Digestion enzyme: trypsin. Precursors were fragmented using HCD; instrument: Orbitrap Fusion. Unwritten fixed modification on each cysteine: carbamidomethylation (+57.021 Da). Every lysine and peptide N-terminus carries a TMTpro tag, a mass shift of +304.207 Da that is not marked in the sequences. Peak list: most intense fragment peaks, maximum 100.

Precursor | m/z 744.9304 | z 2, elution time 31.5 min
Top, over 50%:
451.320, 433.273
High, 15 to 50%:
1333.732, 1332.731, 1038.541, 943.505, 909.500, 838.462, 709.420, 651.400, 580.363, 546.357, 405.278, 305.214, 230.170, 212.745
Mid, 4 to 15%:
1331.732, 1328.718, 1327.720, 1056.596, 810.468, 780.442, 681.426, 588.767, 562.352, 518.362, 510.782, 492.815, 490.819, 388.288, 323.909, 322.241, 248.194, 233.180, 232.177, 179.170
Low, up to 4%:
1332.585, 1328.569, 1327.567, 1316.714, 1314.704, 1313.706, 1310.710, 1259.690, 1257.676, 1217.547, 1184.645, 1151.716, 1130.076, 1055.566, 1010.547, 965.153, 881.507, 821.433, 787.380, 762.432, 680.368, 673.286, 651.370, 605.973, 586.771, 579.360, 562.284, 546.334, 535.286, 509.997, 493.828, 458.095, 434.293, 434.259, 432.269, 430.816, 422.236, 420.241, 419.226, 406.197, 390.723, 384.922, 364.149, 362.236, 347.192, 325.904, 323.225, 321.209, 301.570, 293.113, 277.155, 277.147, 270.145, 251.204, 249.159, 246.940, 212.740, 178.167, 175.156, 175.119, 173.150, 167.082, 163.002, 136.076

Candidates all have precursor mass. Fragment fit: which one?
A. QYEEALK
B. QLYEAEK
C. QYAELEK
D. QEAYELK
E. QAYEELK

The answer is B. b and y ions matched: 4 for A, 13 for B, 6 for C, 4 for D and 4 for E.

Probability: 98%
Annotation: {"b1": 433.273, "y1": 451.320, "b2": 546.357, "b4": 838.462, "y3": 651.400, "b3": 709.420, "a1": 405.278, "tag ion": 305.214, "y2": 580.363, "b5": 909.500, "b6": 1038.541, "y5": 943.505, "a2": 518.362, "y4": 780.442, "a3": 681.426, "y6": 1056.596, "a4": 810.468, "y2-H2O": 562.352, "y4-H2O": 762.432, "immonium Y": 136.076, "internal LY": 277.155, "internal YE": 293.113, "a6": 1010.547, "internal LY-CO": 249.159, "b4-NH3": 821.433, "y1-NH3": 434.293, "a5": 881.507, "internal YEA": 364.149, "y4++": 390.723, "internal LYE": 406.197}